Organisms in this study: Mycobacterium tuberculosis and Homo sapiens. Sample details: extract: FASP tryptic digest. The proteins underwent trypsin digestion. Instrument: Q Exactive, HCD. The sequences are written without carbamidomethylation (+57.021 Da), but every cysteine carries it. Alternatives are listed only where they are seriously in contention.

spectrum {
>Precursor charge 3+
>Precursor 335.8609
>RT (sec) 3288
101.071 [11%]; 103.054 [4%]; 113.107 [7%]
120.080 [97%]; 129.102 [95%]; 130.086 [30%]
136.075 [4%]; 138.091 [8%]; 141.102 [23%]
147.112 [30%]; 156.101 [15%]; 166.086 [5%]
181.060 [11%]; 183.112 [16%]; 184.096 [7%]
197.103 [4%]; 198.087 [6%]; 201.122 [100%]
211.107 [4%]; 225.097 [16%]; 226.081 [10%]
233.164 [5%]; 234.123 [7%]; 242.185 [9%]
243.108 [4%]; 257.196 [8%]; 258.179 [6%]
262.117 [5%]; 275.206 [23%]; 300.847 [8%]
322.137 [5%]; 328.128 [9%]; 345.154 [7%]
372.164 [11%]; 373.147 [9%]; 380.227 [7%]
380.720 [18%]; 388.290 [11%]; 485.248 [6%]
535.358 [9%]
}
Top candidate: DLQNFLKK
Probability: 99%
Not ruled out: n/a
Mods: none; Formula: C46H76N12O13; Calculated monoisotopic mass: 1004.5655 Da; Share of listed intensity explained: 70%; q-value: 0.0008; From protein: Protein S100-A9 (S100A9, P06702); Protein positions: 44-51; Species: Homo sapiens; Measured neutral mass: 1004.561 Da; Order not shown by the fragments: D1-N4
Explained peaks: 201.122 a2, 120.080 F immonium, 129.102 y1-H2O, 130.086 y1-NH3, 147.112 y1, 275.206 y2, 380.720 y6-NH3(2+), 388.290 y3, 101.071 Q immonium, 535.358 y4, 242.185 internal LK, 257.196 y2-H2O, 234.123 internal NF-CO, 258.179 y2-NH3, 262.117 internal NF, 243.108 internal QN, 211.107 b2-H2O